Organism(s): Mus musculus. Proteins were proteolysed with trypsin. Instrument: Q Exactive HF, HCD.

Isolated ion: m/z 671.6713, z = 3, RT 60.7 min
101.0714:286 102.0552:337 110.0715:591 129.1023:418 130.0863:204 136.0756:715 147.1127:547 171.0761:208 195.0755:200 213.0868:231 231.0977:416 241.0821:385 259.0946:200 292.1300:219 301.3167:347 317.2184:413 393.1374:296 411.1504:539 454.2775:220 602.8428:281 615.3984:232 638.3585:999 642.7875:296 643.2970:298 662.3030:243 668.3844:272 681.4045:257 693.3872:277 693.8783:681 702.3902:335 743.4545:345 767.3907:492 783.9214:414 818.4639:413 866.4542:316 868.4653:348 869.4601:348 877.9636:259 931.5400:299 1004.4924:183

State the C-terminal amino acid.
Lysine, symbol K.

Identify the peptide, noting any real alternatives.
EESTYQASSVLHNIHGLK
Posterior probability: 0.99
Not ruled out: none close

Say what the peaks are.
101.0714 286 immonium Q
102.0552 337 a1
110.0715 591 immonium H
129.1023 418 y1-H2O
130.0863 204 y1-NH3
136.0756 715 immonium Y
147.1127 547 y1
171.0761 208 none
195.0755 200 none
213.0868 231 none
231.0977 416 a2
241.0821 385 b2-H2O
259.0946 200 b2
292.1300 219 internal YQ
301.3167 347 none
317.2184 413 y3
393.1374 296 none
411.1504 539 none
454.2775 220 y4
602.8428 281 y11(2+)
615.3984 232 none
638.3585 999 y12(2+)
642.7875 296 none
643.2970 298 none
662.3030 243 none
668.3844 272 none
681.4045 257 y6
693.3872 277 y13-H2O(2+)
693.8783 681 y13-NH3(2+)
702.3902 335 y13(2+)
743.4545 345 none
767.3907 492 none
783.9214 414 y14(2+)
818.4639 413 y7
866.4542 316 none
868.4653 348 none
869.4601 348 none
877.9636 259 y16(2+)
931.5400 299 y8
1004.4924 183 none

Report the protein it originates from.
Inactive dipeptidyl peptidase 10 (Dpp10, Q6NXK7), residues 699 to 716.

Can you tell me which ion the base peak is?
m/z 638.3585 is identified as y12(2+), representing the last 12 residues (ASSVLHNIHGLK), charge 2+.

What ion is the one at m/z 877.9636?
m/z 877.9636 represents y16(2+), namely the last 16 residues (STYQASSVLHNIHGLK), charge 2+.

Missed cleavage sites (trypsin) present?
There are none.